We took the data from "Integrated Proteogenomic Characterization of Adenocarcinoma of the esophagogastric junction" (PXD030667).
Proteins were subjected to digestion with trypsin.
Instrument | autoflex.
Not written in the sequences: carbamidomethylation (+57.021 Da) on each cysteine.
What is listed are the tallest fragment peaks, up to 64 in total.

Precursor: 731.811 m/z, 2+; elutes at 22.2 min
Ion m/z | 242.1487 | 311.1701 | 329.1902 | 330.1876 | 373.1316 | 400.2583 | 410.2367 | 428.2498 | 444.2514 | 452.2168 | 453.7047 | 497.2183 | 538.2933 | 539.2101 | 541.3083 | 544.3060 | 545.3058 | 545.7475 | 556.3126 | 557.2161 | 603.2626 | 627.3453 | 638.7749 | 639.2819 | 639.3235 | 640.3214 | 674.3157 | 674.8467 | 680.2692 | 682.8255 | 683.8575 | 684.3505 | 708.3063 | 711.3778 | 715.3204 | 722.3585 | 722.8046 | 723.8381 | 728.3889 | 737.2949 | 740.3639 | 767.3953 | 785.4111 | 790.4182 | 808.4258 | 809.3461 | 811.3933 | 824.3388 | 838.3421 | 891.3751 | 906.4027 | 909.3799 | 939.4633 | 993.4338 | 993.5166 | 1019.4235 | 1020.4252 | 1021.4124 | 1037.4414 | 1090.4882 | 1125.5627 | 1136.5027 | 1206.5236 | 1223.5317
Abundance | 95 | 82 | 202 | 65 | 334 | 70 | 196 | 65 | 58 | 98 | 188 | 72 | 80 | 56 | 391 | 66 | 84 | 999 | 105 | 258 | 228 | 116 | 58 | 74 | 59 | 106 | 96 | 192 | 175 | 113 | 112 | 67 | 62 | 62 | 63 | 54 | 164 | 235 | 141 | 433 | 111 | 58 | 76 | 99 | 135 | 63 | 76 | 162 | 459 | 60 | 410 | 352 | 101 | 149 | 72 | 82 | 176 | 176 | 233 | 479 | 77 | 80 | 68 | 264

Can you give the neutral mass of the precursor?
1461.607 Da. Working: subtract the proton mass 1.00728 from the m/z, then multiply by 2.

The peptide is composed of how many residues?
The peptide has 14 residues.

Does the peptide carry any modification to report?
Yes, as follows: phosphorylation on S9.

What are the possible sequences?
ADADPSPTS(ph)PPTAR
Confidence: good, 95%
Other contenders: n/a

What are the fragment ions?
329.1902 -> y3-H2O, 373.1316 -> b4, 444.2514 -> y4, 453.7047 -> y8^2, 497.2183 -> y9^2, 539.2101 -> b6-H2O, 541.3083 -> y5, 545.7475 -> y10^2, 557.2161 -> b6, 603.2626 -> y11^2, 638.7749 -> y12^2, 639.2819 -> y12^2 M+1, 682.8255 -> parent-H3PO4^2, 708.3063 -> y6, 711.3778 -> y7-H3PO4, 722.8046 -> parent-H2O^2, 737.2949 -> b8-H2O, 808.4258 -> y8-H3PO4, 809.3461 -> y7, 824.3388 -> b9-H3PO4, 906.4027 -> y8, 993.4338 -> y9, 1090.4882 -> y10

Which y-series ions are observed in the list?
y4, y5, y6, y7, y8, y9, y10, y11 and y12.

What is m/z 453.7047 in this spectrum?
m/z 453.7047 represents y8^2, namely the last 8 residues (PTSPPTAR), charge 2+.

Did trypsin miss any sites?
Missed sites: 0.